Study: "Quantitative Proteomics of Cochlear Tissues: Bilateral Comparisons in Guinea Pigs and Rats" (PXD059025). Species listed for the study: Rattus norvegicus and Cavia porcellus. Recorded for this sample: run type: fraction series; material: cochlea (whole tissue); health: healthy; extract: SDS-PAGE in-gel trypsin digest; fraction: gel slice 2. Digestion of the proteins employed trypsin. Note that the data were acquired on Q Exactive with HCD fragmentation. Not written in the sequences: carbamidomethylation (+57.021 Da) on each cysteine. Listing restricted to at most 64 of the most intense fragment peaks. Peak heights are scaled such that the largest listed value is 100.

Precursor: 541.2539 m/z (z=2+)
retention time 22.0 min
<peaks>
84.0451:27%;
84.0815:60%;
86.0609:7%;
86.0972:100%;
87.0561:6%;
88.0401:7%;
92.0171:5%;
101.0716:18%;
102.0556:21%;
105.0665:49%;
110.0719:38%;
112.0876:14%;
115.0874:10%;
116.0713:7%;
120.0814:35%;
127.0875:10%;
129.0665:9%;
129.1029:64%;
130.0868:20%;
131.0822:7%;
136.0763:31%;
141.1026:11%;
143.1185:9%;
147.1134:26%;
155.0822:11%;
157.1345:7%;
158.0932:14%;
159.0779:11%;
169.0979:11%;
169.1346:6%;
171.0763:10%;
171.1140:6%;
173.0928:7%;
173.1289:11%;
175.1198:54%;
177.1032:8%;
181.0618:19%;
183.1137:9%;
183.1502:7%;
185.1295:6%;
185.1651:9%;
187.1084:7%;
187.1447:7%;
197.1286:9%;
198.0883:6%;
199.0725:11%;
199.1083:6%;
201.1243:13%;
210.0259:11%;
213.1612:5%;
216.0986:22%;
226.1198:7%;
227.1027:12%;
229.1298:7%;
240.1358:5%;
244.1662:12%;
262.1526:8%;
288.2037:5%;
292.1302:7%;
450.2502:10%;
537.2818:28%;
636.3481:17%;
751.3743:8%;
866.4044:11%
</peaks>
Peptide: SQDDVSGFAR (prob. 99%)
Modified residues: none; Chemical formula: C44H68N14O18; Calculated monoisotopic mass: 1080.4836 Da; Error: +8.9 ppm; Matched intensity: 29%; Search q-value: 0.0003; Protein: Collagen type VI alpha 3 chain (COL6A3, A0A286XZP1); Order not shown by the fragments: S1-Q2, G7-A9
What each peak is: 175.12: y1 | 120.08: imm(F) | 537.28: y5 | 84.05: imm(Q-NH3) | 216.10: b2 | 101.07: imm(Q) | 636.35: y6 | 112.09: imm(R-NH3) | 158.09: y1-NH3 | 199.07: b2-NH3 | 866.40: y8 | 450.25: y4 | 751.37: y7 | 88.04: imm(D) | 229.13: y2-NH3 | 292.13: internal SGF | 198.09: b2-H2O